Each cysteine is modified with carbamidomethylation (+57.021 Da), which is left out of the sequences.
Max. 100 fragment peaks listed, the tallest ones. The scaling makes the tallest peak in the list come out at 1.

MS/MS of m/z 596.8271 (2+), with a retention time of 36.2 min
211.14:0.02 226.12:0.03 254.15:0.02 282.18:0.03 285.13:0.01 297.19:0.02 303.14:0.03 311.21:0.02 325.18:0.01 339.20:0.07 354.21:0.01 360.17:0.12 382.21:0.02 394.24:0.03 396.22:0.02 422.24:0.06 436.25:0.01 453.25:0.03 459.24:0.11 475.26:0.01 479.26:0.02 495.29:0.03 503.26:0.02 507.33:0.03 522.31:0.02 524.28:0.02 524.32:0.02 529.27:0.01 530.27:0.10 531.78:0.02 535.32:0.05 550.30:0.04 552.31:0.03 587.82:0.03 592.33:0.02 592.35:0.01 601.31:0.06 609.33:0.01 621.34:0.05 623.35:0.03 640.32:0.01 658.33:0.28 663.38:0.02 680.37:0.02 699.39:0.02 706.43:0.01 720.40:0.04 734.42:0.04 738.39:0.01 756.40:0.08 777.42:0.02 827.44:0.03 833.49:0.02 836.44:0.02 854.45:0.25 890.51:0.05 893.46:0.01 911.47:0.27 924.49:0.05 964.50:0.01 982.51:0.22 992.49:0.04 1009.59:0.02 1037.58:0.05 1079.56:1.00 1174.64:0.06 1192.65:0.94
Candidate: LPAGPVGAAVGFH
Probability correct: 0.99
Alternatives: none
Modifications: none
Molecular formula: C56H85N15O14
Monoisotopic mass: 1191.6400 Da
Intensity explained: 83%
Bond coverage: 12 of 12
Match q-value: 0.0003
Protein's organism: Caulobacter vibrioides
Cleavage: one end was not made by the enzyme
Residues the ladder does not order: none
Interpreted peaks: b2 (211.14), internal PAG (226.12), internal GPV (254.15), b3 (282.18), y2-H2O (285.13), y2 (303.14), a4 (311.21), internal AGPV (325.18), b4 (339.20), y3 (360.17), internal PVGAA (396.22), internal PAGPV (422.24), b5 (436.25), y4 (459.24), internal PAGPVG (479.26), internal PVGAAV (495.29), a6 (507.33), y5 (530.27), b6 (535.32), p-H2O(2+) (587.82), b7 (592.35), y6 (601.31), y7 (658.33), b8 (663.38), a9 (706.43), b9 (734.42), b10 (833.49), y9 (854.45), b11 (890.51), y10 (911.47), y11 (982.51), a12 (1009.59), b12 (1037.58), y12 (1079.56), p (1192.65)

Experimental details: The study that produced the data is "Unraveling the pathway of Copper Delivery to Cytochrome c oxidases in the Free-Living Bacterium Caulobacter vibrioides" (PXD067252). The sample was taken from Caulobacter vibrioides NA1000. Conditions of this sample: strain: NA1000; material: whole cells. Protease: trypsin. The measurements were made on timsTOF Pro.